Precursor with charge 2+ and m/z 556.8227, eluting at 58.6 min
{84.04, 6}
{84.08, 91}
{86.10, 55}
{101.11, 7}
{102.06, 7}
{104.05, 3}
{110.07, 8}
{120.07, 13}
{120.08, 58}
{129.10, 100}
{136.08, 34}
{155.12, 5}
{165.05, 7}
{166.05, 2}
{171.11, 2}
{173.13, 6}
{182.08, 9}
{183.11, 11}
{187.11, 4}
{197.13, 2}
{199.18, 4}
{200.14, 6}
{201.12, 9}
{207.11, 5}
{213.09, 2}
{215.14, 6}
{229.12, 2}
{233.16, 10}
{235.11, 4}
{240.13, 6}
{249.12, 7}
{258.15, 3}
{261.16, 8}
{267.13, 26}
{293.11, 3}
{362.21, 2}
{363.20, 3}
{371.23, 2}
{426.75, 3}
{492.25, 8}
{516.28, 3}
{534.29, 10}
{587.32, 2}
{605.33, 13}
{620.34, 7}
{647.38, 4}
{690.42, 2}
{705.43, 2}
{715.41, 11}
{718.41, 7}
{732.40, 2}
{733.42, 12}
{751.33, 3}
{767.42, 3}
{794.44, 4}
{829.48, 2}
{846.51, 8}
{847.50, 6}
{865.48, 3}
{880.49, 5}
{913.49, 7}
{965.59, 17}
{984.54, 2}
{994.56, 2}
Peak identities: 84.08 (immonium K-NH3); 120.08 (immonium F); 86.10 (immonium L/I); 136.08 (immonium Y); 267.13 (y_2+); 120.07 (y_1+); 733.42 (b_6+); 183.11 (b_2-NH3+); 715.41 (b_6-H2O+); 233.16 (int LF-CO); 534.29 (int YEKI); 846.51 (b_7+); 261.16 (int LF); 492.25 (b_4+); 620.34 (b_5+); 102.06 (y_1-H2O+); 249.12 (y_2-H2O+); 101.11 (a_1+); 84.04 (immonium E-H2O); 200.14 (b_2+); 240.13 (int EK-H2O); 207.11 (int AY-CO); 235.11 (int AY); 258.15 (int EK); 293.11 (int YE); 363.20 (b_3+); 984.54 (y_8+); 362.21 (y_3-H2O+); 829.48 (b_7-NH3+); 705.43 (a_6+); 371.23 (int EKI)
Candidate: KAYEKILFT 99%
Chemical formula: C54H85N11O14; Share of listed intensity explained: 63%; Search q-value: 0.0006; Protein match: 26S proteasome non-ATPase regulatory subunit 8 (PSMD8, P48556); Location: 277-285; Protein's organism: Homo sapiens

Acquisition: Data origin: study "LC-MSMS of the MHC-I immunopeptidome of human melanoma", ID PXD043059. The sample under study is from Homo sapiens. The sample: extract: MHC class I immunoprecipitated peptides. The peptides were not produced by a protease digestion step. Measured on orbitrap.